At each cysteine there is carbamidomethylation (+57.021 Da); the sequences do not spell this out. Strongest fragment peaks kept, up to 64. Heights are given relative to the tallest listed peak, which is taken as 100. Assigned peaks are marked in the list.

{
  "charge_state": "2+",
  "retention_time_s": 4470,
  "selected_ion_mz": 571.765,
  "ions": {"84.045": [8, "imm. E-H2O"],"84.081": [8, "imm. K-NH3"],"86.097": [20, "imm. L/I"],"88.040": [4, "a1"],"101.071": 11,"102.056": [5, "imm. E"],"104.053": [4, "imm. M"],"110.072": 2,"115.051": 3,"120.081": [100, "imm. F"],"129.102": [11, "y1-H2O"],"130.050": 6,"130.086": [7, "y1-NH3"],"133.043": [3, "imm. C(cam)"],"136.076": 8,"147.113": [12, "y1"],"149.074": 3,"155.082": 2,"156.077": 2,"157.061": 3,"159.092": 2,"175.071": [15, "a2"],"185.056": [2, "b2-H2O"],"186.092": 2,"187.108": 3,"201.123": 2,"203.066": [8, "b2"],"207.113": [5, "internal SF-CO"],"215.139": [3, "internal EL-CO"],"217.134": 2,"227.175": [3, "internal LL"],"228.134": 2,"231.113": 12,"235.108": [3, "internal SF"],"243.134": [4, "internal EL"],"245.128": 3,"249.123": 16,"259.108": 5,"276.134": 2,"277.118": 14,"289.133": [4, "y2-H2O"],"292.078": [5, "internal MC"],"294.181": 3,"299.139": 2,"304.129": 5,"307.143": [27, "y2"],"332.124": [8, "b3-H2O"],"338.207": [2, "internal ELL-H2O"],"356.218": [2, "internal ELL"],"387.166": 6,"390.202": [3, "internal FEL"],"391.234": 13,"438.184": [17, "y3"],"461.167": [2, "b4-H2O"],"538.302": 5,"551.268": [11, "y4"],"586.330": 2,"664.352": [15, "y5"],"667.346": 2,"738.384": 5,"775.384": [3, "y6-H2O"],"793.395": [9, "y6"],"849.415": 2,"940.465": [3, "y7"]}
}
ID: DSFELLMCK
Conf.: 0.99
Calculated monoisotopic mass: 1141.5148 Da
Cleavages seen: 7 of 8
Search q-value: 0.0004
Observed mass: 1141.515 Da
Order not fixed by the main ion series: D1-S2
Probably mixed in: EFQAEFPFK, charge 2, m/z 571.78; its peaks: b2 (277.118), y2 (294.181), y3 (391.234), y4 (538.302), y5 (667.346), y6 (738.384)

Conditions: Digestion of the proteins employed trypsin. The experiment used Q Exactive as its mass spectrometer.